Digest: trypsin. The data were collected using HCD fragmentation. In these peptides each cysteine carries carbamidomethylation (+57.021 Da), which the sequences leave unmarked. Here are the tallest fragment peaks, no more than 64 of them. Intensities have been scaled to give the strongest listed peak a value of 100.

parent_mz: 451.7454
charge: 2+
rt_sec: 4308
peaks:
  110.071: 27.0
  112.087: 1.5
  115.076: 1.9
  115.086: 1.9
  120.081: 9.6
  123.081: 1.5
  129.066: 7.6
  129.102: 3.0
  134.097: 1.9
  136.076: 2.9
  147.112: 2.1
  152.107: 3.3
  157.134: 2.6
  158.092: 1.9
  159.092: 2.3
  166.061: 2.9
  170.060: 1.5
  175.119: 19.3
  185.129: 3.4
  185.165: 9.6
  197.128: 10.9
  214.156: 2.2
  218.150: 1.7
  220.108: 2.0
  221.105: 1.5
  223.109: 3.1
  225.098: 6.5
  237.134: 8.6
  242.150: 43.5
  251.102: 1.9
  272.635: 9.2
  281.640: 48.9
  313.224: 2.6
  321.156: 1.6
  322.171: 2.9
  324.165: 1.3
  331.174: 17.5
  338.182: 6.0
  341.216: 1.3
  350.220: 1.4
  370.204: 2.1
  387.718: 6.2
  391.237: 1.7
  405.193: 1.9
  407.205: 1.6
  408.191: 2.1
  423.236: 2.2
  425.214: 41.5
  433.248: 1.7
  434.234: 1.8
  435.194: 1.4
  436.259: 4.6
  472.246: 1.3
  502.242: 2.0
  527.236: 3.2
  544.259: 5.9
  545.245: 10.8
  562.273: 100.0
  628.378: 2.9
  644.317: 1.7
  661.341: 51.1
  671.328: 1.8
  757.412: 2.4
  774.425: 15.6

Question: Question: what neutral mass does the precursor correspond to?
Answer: M = (m/z − 1.00728) × 2 = 901.476 Da.

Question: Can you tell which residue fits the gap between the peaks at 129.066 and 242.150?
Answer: The spacing comes out at 113.084. That corresponds to leucine or isoleucine (L/I), residue mass 113.084.

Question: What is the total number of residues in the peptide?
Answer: Residues: 8.

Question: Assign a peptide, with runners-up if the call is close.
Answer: GALVHSYR
Confidence: 99%

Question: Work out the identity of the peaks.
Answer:
- y1, 175.119
- y2, 338.182
- y3, 425.214
- y4, 562.273
- y4^2, 281.640
- y5, 661.341
- y5^2, 331.174
- y6, 774.425
- y6^2, 387.718
- y7^2, 423.236
- b2, 129.066
- b3, 242.150
- b4, 341.216
- y1-NH3, 158.092
- y2-NH3, 321.156
- y3-H2O, 407.205
- y3-NH3, 408.191
- y4-H2O, 544.259
- y4-NH3, 545.245
- y4-H2O^2, 272.635
- y5-NH3, 644.317
- y5-H2O^2, 322.171
- a3, 214.156
- a4, 313.224
- int(AL-CO), 157.134
- int(AL), 185.129
- int(SY-CO), 223.109
- int(HS), 225.098
- int(VH), 237.134
- int(SY), 251.102
- int(VHS), 324.165
- int(LVH), 350.220
- immonium H, 110.071
- immonium R-NH3, 112.087
- immonium Y, 136.076

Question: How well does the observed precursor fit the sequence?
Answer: Calculated m/z: 451.7458; error: -0.8 ppm.

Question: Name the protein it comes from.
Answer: F-box-like/WD repeat-containing protein TBL1XR1 (Tbl1xr1, Q8BHJ5), residues 474 to 481.

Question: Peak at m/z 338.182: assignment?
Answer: m/z 338.182 corresponds to y2, i.e. the last 2 residues (YR), charge 1+.

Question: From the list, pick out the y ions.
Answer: y1, y2, y3, y4, y5, y6 and y7.